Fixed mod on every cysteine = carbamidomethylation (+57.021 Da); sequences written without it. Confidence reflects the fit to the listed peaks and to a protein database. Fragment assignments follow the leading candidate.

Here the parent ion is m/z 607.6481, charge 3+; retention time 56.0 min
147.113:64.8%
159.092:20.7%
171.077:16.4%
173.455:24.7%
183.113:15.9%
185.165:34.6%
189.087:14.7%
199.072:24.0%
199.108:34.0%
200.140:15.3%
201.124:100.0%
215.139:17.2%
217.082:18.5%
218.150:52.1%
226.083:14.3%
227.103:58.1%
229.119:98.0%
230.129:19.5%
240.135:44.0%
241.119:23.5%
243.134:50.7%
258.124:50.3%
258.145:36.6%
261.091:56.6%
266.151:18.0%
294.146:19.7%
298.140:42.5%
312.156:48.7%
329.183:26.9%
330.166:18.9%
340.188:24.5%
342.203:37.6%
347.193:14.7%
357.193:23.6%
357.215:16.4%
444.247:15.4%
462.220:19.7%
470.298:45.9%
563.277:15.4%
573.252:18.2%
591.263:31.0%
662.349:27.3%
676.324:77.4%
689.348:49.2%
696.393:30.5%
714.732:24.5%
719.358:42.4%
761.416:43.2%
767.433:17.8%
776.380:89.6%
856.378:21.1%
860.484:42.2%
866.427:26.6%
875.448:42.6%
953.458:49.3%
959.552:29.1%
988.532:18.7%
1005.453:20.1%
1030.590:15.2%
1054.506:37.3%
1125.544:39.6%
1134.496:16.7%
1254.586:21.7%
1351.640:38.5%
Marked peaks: 147.11 [y1] | 171.08 [int(TS-H2O)] | 189.09 [int(TS)] | 199.11 [int(PE-CO)] | 200.14 [y2-H2O] | 201.12 [y2-NH3] | 218.15 [y2] | 227.10 [int(PE)] | 229.12 [int(EV)] | 240.14 [b2-H2O] | 241.12 [b2-NH3] | 258.15 [b2] | 298.14 [int(PEA)] | 329.18 [y3-H2O] | 330.17 [y3-NH3] | 340.19 [b3-NH3] | 342.20 [int(EVL)] | 347.19 [y3] | 357.22 [b3] | 462.22 [y4] | 470.30 [b4] | 563.28 [y10²⁺] | 573.25 [y5-H2O] | 591.26 [y5] | 676.32 [y12²⁺] | 696.39 [b6] | 719.36 [y6] | 767.43 [b7] | 866.43 [y7] | 953.46 [y8] | 1054.51 [y9] | 1125.54 [y10] | 1254.59 [y11] | 1351.64 [y12]
Sequence: KEVLPEATSFKEDEAK
Certainty: 99%
Other candidates: none in contention
PTMs: none
Chemical formula: C80H129N19O29
Precursor error: +1.2 ppm
Matched intensity: 58%
Backbone bonds with an ion: 14 of 15
Protein: Ion-translocating oxidoreductase complex subunit G (rnfG, D5RF78)
Location: 47-62
Stretches of unproven order: K1-E2

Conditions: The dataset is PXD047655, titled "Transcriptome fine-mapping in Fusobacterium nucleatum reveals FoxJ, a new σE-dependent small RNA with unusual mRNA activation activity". The sample originates from Fusobacterium nucleatum subsp. nucleatum ATCC 23726. Sample conditions: strain: ATCC 23726; material: cells; genome: NZ_CP028109.1. Proteins were cut into peptides with trypsin. How were the spectra acquired? On Orbitrap Fusion, using HCD.